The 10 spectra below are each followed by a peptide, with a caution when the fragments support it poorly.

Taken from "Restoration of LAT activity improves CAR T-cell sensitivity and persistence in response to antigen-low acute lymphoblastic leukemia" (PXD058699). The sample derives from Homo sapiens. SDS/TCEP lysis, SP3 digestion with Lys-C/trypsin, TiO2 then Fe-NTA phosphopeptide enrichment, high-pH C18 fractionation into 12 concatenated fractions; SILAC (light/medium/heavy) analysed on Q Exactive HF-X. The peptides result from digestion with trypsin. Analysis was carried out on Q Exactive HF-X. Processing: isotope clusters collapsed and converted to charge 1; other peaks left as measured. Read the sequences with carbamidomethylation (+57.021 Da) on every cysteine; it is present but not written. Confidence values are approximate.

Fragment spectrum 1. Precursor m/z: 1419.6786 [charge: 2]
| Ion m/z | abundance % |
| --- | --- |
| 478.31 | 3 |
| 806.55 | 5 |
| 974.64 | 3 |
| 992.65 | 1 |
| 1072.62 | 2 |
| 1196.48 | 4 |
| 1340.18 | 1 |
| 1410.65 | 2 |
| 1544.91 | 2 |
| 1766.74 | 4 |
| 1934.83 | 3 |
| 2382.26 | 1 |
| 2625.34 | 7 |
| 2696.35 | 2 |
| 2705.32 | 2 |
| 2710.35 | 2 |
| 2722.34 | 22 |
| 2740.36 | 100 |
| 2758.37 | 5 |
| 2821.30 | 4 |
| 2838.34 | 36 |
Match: DNEER[Label:13C(6)]EQSSDLTPSGDVS[Phospho]PVK[Label:2H(4)]PLSR[Label:13C(6)], probability 90%
Modifications: a heavy SILAC label on R5, phosphorylation on S18, a SILAC label on K21 and a heavy SILAC label on R25
Theoretical neutral mass: 2837.3421 Da
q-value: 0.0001
Order not shown by the fragments: D1-D10, L11-D16, V17-S18, P19-K21, P22-R25
Labelled peaks: 478.31 [y_4], 806.55 [y_7], 974.64 [y_9-H3PO4], 1072.62 [y_9], 1196.48 [b_10], 1544.91 [y_15-H3PO4], 1766.74 [b_16], 1934.83 [b_18-H3PO4], 2382.26 [y_22-H3PO4], 2625.34 [y_24-H3PO4], 2705.32 [y_24-H2O], 2838.34 [parent]

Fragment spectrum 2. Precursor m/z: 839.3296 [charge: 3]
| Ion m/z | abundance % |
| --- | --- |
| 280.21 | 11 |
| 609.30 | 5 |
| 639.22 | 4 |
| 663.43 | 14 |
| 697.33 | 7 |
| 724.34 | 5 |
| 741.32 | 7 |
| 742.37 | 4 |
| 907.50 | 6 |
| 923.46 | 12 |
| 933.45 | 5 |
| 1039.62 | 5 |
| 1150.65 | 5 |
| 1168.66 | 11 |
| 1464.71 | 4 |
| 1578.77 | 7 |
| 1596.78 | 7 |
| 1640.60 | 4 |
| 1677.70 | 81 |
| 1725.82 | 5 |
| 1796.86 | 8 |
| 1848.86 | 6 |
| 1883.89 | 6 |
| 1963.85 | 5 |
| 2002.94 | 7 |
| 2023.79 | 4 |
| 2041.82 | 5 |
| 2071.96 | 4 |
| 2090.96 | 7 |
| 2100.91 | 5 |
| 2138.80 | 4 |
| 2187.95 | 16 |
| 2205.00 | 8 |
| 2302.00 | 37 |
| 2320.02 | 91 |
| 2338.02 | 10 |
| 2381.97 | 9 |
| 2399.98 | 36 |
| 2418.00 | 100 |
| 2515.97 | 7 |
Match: DDS[Phospho]HSAEDS[Phospho]EDEK[Label:2H(4)]EDHK[Label:2H(4)]NVR[Label:13C(6)], probability 40%; alternatively DDSHS[Phospho]AEDS[Phospho]EDEK[Label:2H(4)]EDHK[Label:2H(4)]NVR[Label:13C(6)], probability 40%; alternatively DDS[Phospho]HS[Phospho]AEDSEDEK[Label:2H(4)]EDHK[Label:2H(4)]NVR[Label:13C(6)], probability 20%
Localization is not certain.
Labelled peaks, taking the likeliest candidate: 280.21 [y_2], 663.43 [y_5], 907.50 [y_7], 1039.62 [y_8], 1150.65 [y_9-H2O], 1168.66 [y_9], 1596.78 [y_13-H3PO4], 1677.70 [y_13-NH3], 1725.82 [y_14-H3PO4], 1796.86 [y_15-H3PO4], 1883.89 [y_16-H3PO4], 1963.85 [y_16-H2O], 2100.91 [y_17-H2O], 2138.80 [b_18-H3PO4], 2187.95 [y_18-H3PO4], 2515.97 [parent]

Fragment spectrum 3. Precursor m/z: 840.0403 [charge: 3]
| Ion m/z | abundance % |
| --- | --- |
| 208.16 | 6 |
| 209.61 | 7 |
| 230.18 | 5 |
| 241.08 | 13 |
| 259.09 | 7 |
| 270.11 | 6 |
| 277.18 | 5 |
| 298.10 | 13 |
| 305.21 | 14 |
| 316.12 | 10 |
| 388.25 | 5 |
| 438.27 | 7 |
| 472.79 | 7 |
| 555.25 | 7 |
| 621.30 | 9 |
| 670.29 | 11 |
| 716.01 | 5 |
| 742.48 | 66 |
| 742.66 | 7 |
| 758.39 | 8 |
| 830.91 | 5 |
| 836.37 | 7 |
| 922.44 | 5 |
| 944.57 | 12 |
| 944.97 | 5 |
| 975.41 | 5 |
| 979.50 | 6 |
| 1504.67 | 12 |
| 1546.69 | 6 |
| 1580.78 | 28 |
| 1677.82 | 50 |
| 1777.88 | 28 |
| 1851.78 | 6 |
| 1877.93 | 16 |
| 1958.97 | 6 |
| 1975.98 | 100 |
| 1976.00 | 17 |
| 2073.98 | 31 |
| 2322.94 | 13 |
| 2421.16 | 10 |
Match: EGEEPTVYS[Phospho]DEEEPK[Label:2H(4)]DESAR[Label:13C(6)]K[Label:2H(4)], probability 50%
Labelled peaks: 298.10 [b_3-H2O], 316.12 [b_3], 472.79 [y_8²⁺], 758.39 [y_13-H3PO4²⁺], 944.57 [y_8], 975.41 [b_17-H3PO4²⁺], 1777.88 [y_15-H3PO4], 1975.98 [y_17-H3PO4], 2073.98 [y_17]

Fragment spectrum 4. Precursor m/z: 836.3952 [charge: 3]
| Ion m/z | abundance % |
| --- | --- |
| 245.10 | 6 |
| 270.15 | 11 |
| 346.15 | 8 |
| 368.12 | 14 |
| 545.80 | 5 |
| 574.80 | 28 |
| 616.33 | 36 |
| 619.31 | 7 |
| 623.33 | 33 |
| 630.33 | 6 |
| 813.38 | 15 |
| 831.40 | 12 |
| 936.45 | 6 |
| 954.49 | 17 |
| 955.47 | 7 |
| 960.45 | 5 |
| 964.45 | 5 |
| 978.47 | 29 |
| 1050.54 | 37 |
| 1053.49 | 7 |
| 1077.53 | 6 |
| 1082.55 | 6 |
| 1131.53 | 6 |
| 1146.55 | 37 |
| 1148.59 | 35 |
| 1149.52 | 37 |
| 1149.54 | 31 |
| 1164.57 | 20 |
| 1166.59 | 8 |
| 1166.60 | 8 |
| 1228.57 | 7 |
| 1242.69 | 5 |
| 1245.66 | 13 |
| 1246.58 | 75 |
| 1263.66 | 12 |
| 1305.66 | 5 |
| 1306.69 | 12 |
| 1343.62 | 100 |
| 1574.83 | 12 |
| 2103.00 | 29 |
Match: IPM[Oxidation]TPTSSFVSPPPPTAS[Phospho]PHSNR[Label:13C(6)], probability 80%; alternatively IPM[Oxidation]TPTSSFVSPPPPT[Phospho]ASPHSNR[Label:13C(6)], probability 5%
Localization is not certain.
Labelled peaks, taking the likeliest candidate: 245.10 [internal PM[Oxidation]], 270.15 [internal PTA], 346.15 [internal PM[Oxidation]T], 574.80 [y_11-H3PO4²⁺], 616.33 [y_5], 619.31 [internal PTSSFV], 623.33 [y_12-H3PO4²⁺], 813.38 [b_8-H2O], 831.40 [b_8], 954.49 [y_9-H3PO4], 960.45 [b_9-H2O], 978.47 [b_9], 1077.53 [b_10], 1146.55 [b_11-H2O], 1148.59 [y_11-H3PO4], 1149.52 [y_10], 1164.57 [b_11], 1228.57 [y_11-H2O], 1245.66 [y_12-H3PO4], 1246.58 [y_11], 1343.62 [y_12]

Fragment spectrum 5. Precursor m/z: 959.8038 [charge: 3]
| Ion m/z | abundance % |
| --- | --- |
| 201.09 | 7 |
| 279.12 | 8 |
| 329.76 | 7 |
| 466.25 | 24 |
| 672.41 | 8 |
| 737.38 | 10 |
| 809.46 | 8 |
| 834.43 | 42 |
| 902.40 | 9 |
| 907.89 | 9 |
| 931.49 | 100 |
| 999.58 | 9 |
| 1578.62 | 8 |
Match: EAEALLQSMGLTPES[Phospho]PIVPPPMSPSSK[Label:2H(4)], probability 30%; alternatively EAEALLQSMGLT[Phospho]PESPIVPPPMSPSSK[Label:2H(4)], probability 20%; alternatively EAEALLQS[Phospho]MGLTPESPIVPPPMSPSSK[Label:2H(4)], probability 5%
Localization is not certain.
Labelled peaks, taking the likeliest candidate: 201.09 [b_2], 466.25 [y_9²⁺], 737.38 [y_7], 834.43 [y_8], 931.49 [y_9]

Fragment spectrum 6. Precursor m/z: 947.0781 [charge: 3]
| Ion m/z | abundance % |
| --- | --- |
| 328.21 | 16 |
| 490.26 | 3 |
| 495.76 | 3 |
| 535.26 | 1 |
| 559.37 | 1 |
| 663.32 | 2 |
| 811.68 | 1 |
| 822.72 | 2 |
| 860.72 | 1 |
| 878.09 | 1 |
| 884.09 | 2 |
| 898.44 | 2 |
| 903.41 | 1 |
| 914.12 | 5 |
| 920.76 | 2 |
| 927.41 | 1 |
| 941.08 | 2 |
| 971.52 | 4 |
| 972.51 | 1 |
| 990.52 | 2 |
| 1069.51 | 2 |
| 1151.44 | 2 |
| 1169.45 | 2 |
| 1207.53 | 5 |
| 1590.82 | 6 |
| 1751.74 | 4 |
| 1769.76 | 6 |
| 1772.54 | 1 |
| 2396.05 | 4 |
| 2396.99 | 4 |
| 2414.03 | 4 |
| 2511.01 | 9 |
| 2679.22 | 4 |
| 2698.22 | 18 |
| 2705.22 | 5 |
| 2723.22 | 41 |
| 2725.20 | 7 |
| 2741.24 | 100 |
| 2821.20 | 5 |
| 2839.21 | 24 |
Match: R[Label:13C(6)]NS[Phospho]CNQCNEPR[Label:13C(6)]PEDSR[Label:13C(6)]PSGGDFR[Label:13C(6)], probability 55%
Labelled peaks: 328.21 [y_2], 495.76 [y_9²⁺], 941.08 [parent-H2O³⁺], 972.51 [y_9-H2O], 990.52 [y_9], 1151.44 [b_9-H3PO4], 1207.53 [b_21-H3PO4²⁺], 1590.82 [y_14], 1751.74 [b_14-H3PO4], 2396.05 [y_20], 2396.99 [b_20], 2414.03 [b_21-H3PO4], 2839.21 [parent]

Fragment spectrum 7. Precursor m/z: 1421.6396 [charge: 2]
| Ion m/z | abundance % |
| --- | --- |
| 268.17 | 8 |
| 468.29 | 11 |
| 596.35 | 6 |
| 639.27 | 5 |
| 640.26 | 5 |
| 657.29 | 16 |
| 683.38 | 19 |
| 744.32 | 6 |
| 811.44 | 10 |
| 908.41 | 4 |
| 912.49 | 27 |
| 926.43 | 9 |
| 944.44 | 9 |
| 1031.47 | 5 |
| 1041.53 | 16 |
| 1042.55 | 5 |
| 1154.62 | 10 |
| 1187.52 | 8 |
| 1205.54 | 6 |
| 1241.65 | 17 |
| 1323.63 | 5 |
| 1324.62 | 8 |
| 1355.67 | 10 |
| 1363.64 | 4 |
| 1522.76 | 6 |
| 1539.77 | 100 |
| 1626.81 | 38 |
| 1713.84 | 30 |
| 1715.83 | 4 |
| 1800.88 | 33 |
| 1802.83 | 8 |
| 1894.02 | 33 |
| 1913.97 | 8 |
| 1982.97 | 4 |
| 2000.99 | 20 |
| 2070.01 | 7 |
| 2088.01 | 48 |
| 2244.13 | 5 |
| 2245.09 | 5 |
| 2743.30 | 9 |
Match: SQSS[Phospho]EGVSSLSSSPSNSLETQSQSLSR[Label:13C(6)], probability 35%; alternatively S[Phospho]QSSEGVSSLSSSPSNSLETQSQSLSR[Label:13C(6)], probability 35%; alternatively SQS[Phospho]SEGVSSLSSSPSNSLETQSQSLSR[Label:13C(6)], probability 30%
Localization is not certain.
Labelled peaks, taking the likeliest candidate: 268.17 [y_2], 468.29 [y_4], 596.35 [y_5], 657.29 [b_7-H3PO4], 683.38 [y_6], 744.32 [b_8-H3PO4], 811.44 [y_7], 912.49 [y_8], 944.44 [b_10-H3PO4], 1031.47 [b_11-H3PO4], 1041.53 [y_9], 1154.62 [y_10], 1205.54 [b_13-H3PO4], 1241.65 [y_11], 1522.76 [y_14-NH3], 1539.77 [y_14], 1626.81 [y_15], 1713.84 [y_16], 1800.88 [y_17], 1913.97 [y_18], 1982.97 [y_19-H2O], 2000.99 [y_19], 2070.01 [y_20-H2O], 2088.01 [y_20], 2244.13 [y_22]

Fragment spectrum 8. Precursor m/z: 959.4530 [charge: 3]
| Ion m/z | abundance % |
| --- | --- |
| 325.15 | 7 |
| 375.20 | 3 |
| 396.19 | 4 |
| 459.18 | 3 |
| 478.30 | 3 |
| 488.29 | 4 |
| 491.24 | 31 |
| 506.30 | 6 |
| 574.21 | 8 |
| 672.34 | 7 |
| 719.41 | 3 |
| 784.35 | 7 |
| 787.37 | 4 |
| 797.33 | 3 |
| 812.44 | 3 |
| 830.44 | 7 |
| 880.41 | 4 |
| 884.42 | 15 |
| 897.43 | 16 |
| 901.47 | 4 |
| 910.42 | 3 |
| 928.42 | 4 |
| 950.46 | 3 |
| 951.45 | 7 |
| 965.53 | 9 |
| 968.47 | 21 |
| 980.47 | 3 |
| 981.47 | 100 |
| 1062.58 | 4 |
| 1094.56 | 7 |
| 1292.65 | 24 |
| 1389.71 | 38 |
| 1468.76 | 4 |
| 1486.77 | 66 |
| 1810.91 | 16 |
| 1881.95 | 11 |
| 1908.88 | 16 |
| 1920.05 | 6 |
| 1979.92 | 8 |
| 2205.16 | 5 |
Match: AGSNEDPILAPSGT[Phospho]PPPTIPPDETFGGR[Label:13C(6)], probability 65%; alternatively AGSNEDPILAPS[Phospho]GTPPPTIPPDETFGGR[Label:13C(6)], probability 25%
Localization is not certain.
Labelled peaks, taking the likeliest candidate: 459.18 [b_5], 491.24 [y_9²⁺], 506.30 [internal PPPTI], 574.21 [b_6], 672.34 [y_6], 784.35 [b_8], 787.37 [y_7], 880.41 [b_9-NH3], 884.42 [y_8], 897.43 [b_9], 950.46 [b_10-H2O], 951.45 [b_10-NH3], 968.47 [b_10], 981.47 [y_9], 1094.56 [y_10], 1292.65 [y_12], 1389.71 [y_13], 1468.76 [y_14-H2O], 1486.77 [y_14], 1810.91 [y_18-H3PO4], 1881.95 [y_19-H3PO4], 1908.88 [y_18], 1979.92 [y_19], 2205.16 [y_22-H3PO4]

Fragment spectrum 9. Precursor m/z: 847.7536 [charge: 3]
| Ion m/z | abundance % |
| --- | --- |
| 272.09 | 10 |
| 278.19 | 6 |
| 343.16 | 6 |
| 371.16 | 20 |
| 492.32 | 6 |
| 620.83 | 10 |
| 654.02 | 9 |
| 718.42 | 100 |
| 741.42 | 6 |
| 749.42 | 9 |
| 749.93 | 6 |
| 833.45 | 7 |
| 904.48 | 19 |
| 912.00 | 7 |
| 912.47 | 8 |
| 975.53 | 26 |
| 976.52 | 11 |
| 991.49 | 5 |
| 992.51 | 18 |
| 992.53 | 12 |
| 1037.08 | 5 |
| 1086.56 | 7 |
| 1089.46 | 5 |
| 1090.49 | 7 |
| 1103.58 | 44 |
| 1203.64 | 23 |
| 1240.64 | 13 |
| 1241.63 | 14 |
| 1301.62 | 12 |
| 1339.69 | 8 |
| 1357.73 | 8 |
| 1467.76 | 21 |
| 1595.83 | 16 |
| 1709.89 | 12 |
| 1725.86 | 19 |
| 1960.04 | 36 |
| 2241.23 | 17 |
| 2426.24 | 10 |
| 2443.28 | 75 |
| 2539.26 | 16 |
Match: S[Phospho]DSVIHLQEIVHQAADPETLPR[Label:13C(6)], probability 55%; alternatively SDS[Phospho]VIHLQEIVHQAADPETLPR[Label:13C(6)], probability 40%
Localization is not certain.
Labelled peaks, taking the likeliest candidate: 272.09 [b_3-H3PO4], 278.19 [y_2], 371.16 [b_4-H3PO4], 492.32 [y_4], 620.83 [y_11²⁺], 718.42 [y_6], 833.45 [y_7], 904.48 [y_8], 912.00 [y_16²⁺], 975.53 [y_9], 991.49 [b_9-H3PO4], 1037.08 [y_18²⁺], 1086.56 [y_10-NH3], 1089.46 [b_9], 1103.58 [y_10], 1203.64 [b_11-H3PO4], 1240.64 [y_11], 1241.63 [y_11 isotope], 1301.62 [b_11], 1339.69 [y_12], 1709.89 [y_15], 1725.86 [b_16-H3PO4], 1960.04 [y_17], 2241.23 [y_20-H2O]

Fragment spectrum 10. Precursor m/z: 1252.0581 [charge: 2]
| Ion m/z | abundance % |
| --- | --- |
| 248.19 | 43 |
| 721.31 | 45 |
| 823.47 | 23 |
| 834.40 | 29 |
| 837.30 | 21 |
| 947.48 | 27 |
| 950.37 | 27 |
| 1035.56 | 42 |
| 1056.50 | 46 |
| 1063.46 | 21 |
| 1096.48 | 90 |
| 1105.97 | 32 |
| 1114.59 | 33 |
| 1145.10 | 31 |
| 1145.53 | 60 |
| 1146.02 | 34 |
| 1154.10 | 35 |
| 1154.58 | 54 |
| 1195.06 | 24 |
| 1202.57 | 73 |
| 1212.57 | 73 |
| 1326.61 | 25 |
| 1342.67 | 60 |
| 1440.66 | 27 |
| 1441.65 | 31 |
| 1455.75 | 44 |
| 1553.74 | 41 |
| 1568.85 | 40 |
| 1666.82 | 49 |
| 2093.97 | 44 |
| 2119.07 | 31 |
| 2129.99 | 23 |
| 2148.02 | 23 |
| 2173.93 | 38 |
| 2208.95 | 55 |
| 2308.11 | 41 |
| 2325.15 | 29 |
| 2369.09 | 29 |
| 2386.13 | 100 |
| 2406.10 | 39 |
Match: T[Phospho]SSACHILINNPINACELS[Phospho]PK[Label:2H(4)], probability 80%; alternatively TS[Phospho]SACHILINNPINACELS[Phospho]PK[Label:2H(4)], probability 5%; alternatively TSS[Phospho]ACHILINNPINACELS[Phospho]PK[Label:2H(4)], probability 5%
Localization is not certain.
Labelled peaks, taking the likeliest candidate: 248.19 [y_2], 837.30 [b_7], 950.37 [b_8], 1063.46 [b_9], 1114.59 [y_10-H3PO4], 1212.57 [y_10], 1326.61 [y_11], 1342.67 [y_12-H3PO4], 1440.66 [y_12], 1455.75 [y_13-H3PO4], 1553.74 [y_13], 1568.85 [y_14-H3PO4], 1666.82 [y_14], 2129.99 [y_18-H2O], 2148.02 [y_18]